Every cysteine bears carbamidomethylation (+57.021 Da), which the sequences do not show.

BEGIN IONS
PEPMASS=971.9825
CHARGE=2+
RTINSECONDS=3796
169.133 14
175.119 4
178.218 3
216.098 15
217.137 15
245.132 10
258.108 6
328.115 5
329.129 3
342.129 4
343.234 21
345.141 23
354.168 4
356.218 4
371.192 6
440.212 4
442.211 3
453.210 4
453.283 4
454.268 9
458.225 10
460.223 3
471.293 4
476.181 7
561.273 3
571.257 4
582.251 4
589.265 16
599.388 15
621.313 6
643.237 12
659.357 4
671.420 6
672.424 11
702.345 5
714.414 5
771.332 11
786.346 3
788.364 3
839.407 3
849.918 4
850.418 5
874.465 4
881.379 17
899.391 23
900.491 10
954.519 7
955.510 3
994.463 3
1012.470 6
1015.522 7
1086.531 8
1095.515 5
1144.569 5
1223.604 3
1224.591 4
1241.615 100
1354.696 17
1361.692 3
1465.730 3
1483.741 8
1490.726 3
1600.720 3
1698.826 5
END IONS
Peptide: LMSQELPEDWDKQPVK 0.99
Chemical formula: C86H135N21O28S
Monoisotopic mass: 1941.9506 Da
Matched intensity: 71%
Organism: Homo sapiens
Peptide ends: one end was not made by the enzyme
Stretches of unproven order: L1-M2, S3-Q4, P14-K16
Marked peaks: 343.234 (y3), 471.293 (y4), 599.388 (y5), 714.414 (y6), 900.491 (y7), 1015.522 (y8), 1144.569 (y9), 1241.615 (y10), 621.313 (y10++), 1354.696 (y11), 1483.741 (y12), 1698.826 (y14), 849.918 (y14++), 245.132 (b2), 460.223 (b4), 589.265 (b5), 702.345 (b6), 1600.720 (b13), 453.283 (y4-H2O), 454.268 (y4-NH3), 1223.604 (y10-H2O), 1224.591 (y10-NH3), 1465.730 (y12-H2O), 442.211 (b4-H2O), 571.257 (b5-H2O), 217.137 (a2), 561.273 (a5), 216.098 (int. SQ), 258.108 (int. QE), 342.129 (int. PED), 345.141 (int. SQE), 371.192 (int. QEL), 458.225 (int. SQEL), 476.181 (int. MSQE), 643.237 (int. PEDWD), 771.332 (int. PEDWDK), 850.418 (y14++ iso1)

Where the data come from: Organism(s): Homo sapiens. Conditions of this sample: material: retinal pigment epithelium, organelle-enriched fraction; clinical group: early AMD (Minnesota Grading System stage 2). Protein cleavage by trypsin. MS used: Orbitrap Fusion Lumos.